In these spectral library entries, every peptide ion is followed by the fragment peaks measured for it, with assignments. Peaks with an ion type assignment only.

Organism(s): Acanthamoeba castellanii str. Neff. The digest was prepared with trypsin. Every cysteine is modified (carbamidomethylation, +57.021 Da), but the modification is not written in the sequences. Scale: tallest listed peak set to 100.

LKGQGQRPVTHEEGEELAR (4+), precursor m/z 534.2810
102.056(4) (imm(E))
110.072(15) (imm(H))
175.119(7) (y1)
242.187(3) (b2)
359.240(3) (y3)
488.285(4) (y4)
617.323(2) (y5)
674.346(16) (y6)
803.388(13) (y7)
854.417(3) (y15++)
932.434(12) (y8)
1202.672(2) (b11)
1875.890(7) (y17-NH3)
1892.926(100) (y17)
2003.995(17) (y18-NH3)
2021.022(59) (y18)
Assignment confidence: secure, 99%

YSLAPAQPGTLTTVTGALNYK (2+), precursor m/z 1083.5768
101.072(5) (imm(Q))
136.076(7) (imm(Y))
141.102(2) (AP-CO internal)
169.097(5) (AP internal)
251.103(4) (b2)
272.160(3) (SLA internal)
297.156(29) (PAQ internal)
310.176(2) (y2)
346.176(17) (b3-H2O)
364.187(8) (b3)
368.193(3) (APAQ internal)
424.219(3) (y3)
435.224(6) (b4)
537.303(3) (y4)
665.362(6) (y6)
703.379(3) (a7)
713.362(3) (b7-H2O)
731.372(6) (b7)
766.410(12) (y7)
865.479(3) (y8)
966.527(7) (y9)
1067.574(11) (y10)
1180.656(5) (y11)
1281.706(3) (y12)
1338.723(5) (y13)
1417.772(4) (y14-H2O)
1418.762(6) (y14-NH3)
1435.781(100) (y14)
1563.845(5) (y15)
1634.879(3) (y16)
1714.901(9) (y17-NH3)
1731.927(48) (y17)
1802.960(6) (y18)
Assignment confidence: secure, 99%